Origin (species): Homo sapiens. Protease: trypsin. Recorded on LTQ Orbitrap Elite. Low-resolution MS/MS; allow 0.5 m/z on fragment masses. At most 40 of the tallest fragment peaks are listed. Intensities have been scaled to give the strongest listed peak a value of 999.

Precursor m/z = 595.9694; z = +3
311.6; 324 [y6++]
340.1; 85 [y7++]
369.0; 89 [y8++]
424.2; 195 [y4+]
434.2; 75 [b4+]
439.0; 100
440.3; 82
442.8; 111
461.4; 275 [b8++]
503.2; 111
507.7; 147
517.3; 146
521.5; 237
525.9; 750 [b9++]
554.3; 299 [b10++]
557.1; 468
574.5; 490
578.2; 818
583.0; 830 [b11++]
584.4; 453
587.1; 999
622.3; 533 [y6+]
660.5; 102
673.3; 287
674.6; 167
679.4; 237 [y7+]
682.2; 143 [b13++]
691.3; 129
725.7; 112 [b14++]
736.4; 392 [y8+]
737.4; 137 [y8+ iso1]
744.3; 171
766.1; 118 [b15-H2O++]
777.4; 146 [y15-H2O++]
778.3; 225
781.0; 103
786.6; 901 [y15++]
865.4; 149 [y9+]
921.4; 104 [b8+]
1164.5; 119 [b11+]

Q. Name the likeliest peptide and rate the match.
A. DVGR(+6.02)PNFEEGGPTSVGR(+6.02)
Reliability: 0.99

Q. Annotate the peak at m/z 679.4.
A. That peak, m/z 679.4, is y7+: the last 7 residues (GPTSVGR), charge 1+.

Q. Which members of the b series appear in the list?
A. b4, b8, b9, b10, b11, b13 and b14.

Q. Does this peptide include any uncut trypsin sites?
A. No missed cleavages.

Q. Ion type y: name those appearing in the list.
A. y4, y6, y7, y8, y9 and y15.